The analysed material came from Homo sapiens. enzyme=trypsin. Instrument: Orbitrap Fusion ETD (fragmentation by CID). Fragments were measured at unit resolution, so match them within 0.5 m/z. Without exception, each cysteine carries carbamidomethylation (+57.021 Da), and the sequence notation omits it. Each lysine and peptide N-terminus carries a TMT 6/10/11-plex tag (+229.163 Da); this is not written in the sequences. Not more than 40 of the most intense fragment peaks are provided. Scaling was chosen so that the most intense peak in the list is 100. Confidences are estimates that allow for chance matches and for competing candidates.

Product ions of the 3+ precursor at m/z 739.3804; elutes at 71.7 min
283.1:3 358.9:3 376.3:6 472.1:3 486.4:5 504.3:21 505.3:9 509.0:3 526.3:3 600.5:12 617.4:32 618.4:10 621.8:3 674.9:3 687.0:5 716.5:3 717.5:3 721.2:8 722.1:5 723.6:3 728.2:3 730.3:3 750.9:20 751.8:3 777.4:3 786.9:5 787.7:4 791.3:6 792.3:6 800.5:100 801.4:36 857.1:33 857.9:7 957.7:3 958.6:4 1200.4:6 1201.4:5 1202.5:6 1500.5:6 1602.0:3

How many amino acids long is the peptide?
Residues: 14.

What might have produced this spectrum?
QLEEDLY(+79.97)DGQVLQK
Confidence: confident

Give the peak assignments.
376.3  y1
504.3  y2
617.4  y3
716.5  y4
358.9  y4++
509.0  y7++
957.7  b6
1200.4  b7
1500.5  b10
750.9  b10++
800.5  b11++
857.1  b12++
486.4  y2-H2O
791.3  b11-H2O++
505.3  y2 13C
618.4  y3 13C
1201.4  b7 13C

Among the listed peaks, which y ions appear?
y1, y2, y3, y4 and y7.